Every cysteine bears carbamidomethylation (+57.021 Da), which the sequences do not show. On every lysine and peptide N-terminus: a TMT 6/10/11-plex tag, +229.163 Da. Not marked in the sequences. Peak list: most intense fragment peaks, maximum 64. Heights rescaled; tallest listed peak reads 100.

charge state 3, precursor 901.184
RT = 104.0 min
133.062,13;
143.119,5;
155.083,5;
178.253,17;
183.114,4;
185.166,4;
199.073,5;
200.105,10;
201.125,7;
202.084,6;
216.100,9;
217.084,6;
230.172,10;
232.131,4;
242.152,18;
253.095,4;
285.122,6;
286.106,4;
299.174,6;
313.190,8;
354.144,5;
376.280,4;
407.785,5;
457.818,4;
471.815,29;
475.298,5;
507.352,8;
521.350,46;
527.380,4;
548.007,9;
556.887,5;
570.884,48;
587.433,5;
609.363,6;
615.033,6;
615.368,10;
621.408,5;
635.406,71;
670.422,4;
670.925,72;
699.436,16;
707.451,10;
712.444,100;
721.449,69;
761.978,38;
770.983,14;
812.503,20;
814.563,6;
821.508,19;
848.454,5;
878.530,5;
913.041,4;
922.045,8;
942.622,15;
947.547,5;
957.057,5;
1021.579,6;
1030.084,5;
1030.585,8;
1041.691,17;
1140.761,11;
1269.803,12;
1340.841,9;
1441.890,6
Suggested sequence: KNIQVVEATVTNSSEVLQAVN
Probability correct: 0.99
Mods: only the fixed ones
Monoisotopic mass: 2700.5064 Da
Share of listed intensity explained: 83%
Bonds covered: 15 of 20
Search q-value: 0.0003
Species: Desulfitobacterium hafniense
Order not shown by the fragments: N2-I3, S14-E15, V16-A19
Identified fragments:
712.444	b9-H2O++
670.925	b8++
635.406	b7++
721.449	b9++
570.884	b6++
521.350	b5++
761.978	b10-H2O++
471.815	b4++
812.503	b11-H2O++
821.508	b11++
242.152	internal IQ
1041.691	b5+
942.622	b4+
770.983	b10++
133.062	y1+
1269.803	b7+
1140.761	b6+
230.172	whole tag
200.105	internal QA
216.100	internal TN
1340.841	b8+
1030.585	b15++ isotope
922.045	b13++
313.190	internal LQA
201.125	internal TV
814.563	b3+
1021.579	b15-NH3++
217.084	internal SE
202.084	internal NS
1441.890	b9+
299.174	internal QAV
1030.084	b15++
199.073	internal SE-H2O
878.530	b12++
957.057	b14-NH3++
587.433	b1+
407.785	b3++
232.131	y2+
183.114	internal TV-H2O
913.041	b13-H2O++

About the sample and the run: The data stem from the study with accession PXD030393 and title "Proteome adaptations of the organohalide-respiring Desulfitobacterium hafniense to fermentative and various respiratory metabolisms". The analysed material came from Desulfitobacterium hafniense DCB-2. The sample: strain: DCB-2; material: cells; extract: OFF-Gel peptide fraction; fraction: 02. Digest: trypsin. Mass spectrometer: Orbitrap Fusion Lumos. Fragmentation method: HCD.